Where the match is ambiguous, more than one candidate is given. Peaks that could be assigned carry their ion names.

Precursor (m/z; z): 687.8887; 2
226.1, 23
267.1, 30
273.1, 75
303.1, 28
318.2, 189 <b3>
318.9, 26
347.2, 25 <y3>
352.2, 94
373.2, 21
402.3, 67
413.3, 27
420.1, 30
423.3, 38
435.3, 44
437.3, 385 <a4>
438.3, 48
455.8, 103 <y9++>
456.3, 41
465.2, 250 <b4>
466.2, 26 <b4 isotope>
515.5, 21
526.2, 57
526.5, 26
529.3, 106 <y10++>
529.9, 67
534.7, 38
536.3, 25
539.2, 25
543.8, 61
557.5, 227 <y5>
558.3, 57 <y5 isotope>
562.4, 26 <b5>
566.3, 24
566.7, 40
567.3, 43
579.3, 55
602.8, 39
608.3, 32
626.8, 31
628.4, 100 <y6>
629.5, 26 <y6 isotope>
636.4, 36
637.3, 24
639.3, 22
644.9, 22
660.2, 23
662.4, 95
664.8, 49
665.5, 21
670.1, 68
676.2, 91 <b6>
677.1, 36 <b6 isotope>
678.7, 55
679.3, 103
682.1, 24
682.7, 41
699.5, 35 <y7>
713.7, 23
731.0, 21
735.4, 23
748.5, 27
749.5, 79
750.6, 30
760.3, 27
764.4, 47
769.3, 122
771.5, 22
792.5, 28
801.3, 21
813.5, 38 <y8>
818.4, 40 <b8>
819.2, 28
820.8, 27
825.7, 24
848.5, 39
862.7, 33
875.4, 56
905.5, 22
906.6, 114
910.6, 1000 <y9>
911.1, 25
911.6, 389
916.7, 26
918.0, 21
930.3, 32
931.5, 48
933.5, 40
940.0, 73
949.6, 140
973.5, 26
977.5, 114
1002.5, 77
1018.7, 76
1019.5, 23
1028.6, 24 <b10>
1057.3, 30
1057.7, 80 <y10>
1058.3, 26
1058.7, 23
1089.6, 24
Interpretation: LGFFPNAAPITVK (confidence 99%)
PTMs: none
Chemical formula: C67H103N15O16
Calculated monoisotopic mass: 1373.7707 Da
Error: -5.7 ppm
Bond coverage: 7 of 12
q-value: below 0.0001
From protein: Peptidylprolyl isomerase (AB1Y20_013552, A0AB34II69)
Taxon: Prymnesium parvum
Measured neutral mass: 1373.763 Da
Order taken from the database: L1-F3, P9-I10, T11-K13

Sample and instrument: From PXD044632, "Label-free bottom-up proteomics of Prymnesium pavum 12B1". Sample origin: Prymnesium parvum. The sample: strain: 12B1; material: lyophilized cell pellet; extract: tryptic peptides (urea/SDS lysate). Peptides were generated by digestion with trypsin. How were the spectra acquired? On Orbitrap Fusion, using CID. Fragment masses are of low resolution, good to about 0.5 m/z.